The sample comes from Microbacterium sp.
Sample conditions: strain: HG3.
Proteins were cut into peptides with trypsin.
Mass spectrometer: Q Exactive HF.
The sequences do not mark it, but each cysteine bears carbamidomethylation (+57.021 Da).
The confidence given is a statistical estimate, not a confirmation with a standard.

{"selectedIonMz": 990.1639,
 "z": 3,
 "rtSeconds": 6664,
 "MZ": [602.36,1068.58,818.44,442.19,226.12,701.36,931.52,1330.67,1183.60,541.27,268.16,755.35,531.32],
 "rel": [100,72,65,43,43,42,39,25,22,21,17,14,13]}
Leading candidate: VPAGTDVDFGSLTHQLFDHLTDAGVSLR (90%)
Precursor error: -0.9 ppm
Bonds covered: 10 of 27
Precursor neutral mass: 2967.470 Da
Stretches of unproven order: V1-A3, G4-D6, V7-D8, F9-L16, T21-D22, G24-R28
Fragment ions:
531.32: y5
602.36: y6
818.44: y8
931.52: y9
1068.58: y10
1183.60: y11
1330.67: y12
268.16: b3
541.27: b6
755.35: b8
226.12: int. PAG
442.19: int. PAGTD